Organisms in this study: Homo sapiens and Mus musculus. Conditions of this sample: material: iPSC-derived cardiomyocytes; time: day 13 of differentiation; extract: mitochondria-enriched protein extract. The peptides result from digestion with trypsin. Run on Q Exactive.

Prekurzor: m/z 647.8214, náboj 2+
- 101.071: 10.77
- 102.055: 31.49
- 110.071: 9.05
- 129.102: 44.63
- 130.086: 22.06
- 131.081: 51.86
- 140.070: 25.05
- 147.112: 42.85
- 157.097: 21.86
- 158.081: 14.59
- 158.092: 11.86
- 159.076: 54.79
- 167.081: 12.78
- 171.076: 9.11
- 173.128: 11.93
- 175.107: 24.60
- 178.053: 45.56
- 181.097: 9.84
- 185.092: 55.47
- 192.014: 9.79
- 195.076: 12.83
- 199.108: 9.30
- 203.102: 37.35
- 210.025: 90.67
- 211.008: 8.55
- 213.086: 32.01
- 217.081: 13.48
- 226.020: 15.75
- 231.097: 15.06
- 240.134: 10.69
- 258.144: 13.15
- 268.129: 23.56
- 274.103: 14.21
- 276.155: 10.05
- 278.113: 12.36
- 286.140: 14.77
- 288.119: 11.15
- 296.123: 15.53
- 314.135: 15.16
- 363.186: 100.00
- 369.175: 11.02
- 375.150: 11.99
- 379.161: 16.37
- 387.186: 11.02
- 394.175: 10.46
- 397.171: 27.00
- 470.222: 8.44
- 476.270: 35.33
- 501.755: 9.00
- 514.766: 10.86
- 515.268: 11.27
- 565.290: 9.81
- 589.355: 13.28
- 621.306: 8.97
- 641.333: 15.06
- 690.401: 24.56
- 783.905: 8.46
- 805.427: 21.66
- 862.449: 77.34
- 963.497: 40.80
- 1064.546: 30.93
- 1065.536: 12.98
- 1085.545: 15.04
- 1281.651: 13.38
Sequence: TETTTEIRSEK, 0.90
Explained intensity: 35% | Precursor neutral mass: 1293.628 Da
Assigned peaks:
- 101.071: 10.77 [?]
- 102.055: 31.49 [imm. E]
- 110.071: 9.05 [?]
- 129.102: 44.63 [y1-18]
- 130.086: 22.06 [y1-17]
- 131.081: 51.86 [?]
- 140.070: 25.05 [?]
- 147.112: 42.85 [y1]
- 157.097: 21.86 [?]
- 158.081: 14.59 [?]
- 158.092: 11.86 [?]
- 159.076: 54.79 [?]
- 167.081: 12.78 [?]
- 171.076: 9.11 [?]
- 173.128: 11.93 [?]
- 175.107: 24.60 [?]
- 178.053: 45.56 [?]
- 181.097: 9.84 [?]
- 185.092: 55.47 [?]
- 192.014: 9.79 [?]
- 195.076: 12.83 [?]
- 199.108: 9.30 [?]
- 203.102: 37.35 [a2]
- 210.025: 90.67 [?]
- 211.008: 8.55 [?]
- 213.086: 32.01 [b2-18]
- 217.081: 13.48 [?]
- 226.020: 15.75 [?]
- 231.097: 15.06 [b2]
- 240.134: 10.69 [?]
- 258.144: 13.15 [y2-18]
- 268.129: 23.56 [?]
- 274.103: 14.21 [?]
- 276.155: 10.05 [y2]
- 278.113: 12.36 [?]
- 286.140: 14.77 [?]
- 288.119: 11.15 [?]
- 296.123: 15.53 [?]
- 314.135: 15.16 [b3-18]
- 363.186: 100.00 [y3]
- 369.175: 11.02 [?]
- 375.150: 11.99 [?]
- 379.161: 16.37 [?]
- 387.186: 11.02 [?]
- 394.175: 10.46 [?]
- 397.171: 27.00 [?]
- 470.222: 8.44 [?]
- 476.270: 35.33 [?]
- 501.755: 9.00 [?]
- 514.766: 10.86 [?]
- 515.268: 11.27 [?]
- 565.290: 9.81 [?]
- 589.355: 13.28 [?]
- 621.306: 8.97 [?]
- 641.333: 15.06 [?]
- 690.401: 24.56 [?]
- 783.905: 8.46 [?]
- 805.427: 21.66 [?]
- 862.449: 77.34 [y7]
- 963.497: 40.80 [y8]
- 1064.546: 30.93 [y9]
- 1065.536: 12.98 [?]
- 1085.545: 15.04 [?]
- 1281.651: 13.38 [?]